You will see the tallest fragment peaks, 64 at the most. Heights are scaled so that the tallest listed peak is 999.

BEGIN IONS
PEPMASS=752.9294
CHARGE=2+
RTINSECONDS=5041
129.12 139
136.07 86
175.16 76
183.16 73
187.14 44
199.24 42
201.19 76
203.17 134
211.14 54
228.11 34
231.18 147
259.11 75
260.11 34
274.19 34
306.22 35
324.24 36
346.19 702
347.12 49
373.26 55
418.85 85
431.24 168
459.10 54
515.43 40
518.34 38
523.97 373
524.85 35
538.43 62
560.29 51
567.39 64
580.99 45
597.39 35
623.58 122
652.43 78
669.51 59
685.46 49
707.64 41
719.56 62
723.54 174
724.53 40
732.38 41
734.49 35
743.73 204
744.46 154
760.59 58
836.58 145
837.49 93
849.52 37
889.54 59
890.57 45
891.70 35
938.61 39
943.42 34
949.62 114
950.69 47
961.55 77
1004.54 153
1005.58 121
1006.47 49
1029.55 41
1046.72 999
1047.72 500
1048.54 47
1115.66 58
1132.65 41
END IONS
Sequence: TEDIPLLANHLLR
Assignment confidence: confident, 99%
Calculated mass: 1503.8409 Da
Precursor mass error: +2.2 ppm
Share of listed intensity explained: 61%
Bonds covered: 9 of 12
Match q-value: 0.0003
Order taken from the database: T1-E2, H10-L12
Identified fragments: 175.16 (y1), 538.43 (y4), 652.43 (y5), 723.54 (y6), 836.58 (y7), 418.85 (y7²⁺), 949.62 (y8), 1046.72 (y9), 523.97 (y9²⁺), 231.18 (b2), 346.19 (b3), 669.51 (b6), 203.17 (a2), 431.24 (a4), 743.73 (parent-H2O²⁺), 724.53 (y6 isotope), 837.49 (y7 isotope), 1047.72 (y9 isotope)

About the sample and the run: Protein digestion was performed with trypsin. MS2 spectra: HCD, acquired on Orbitrap Fusion. The fragment scans are low resolution (about ±0.5 m/z).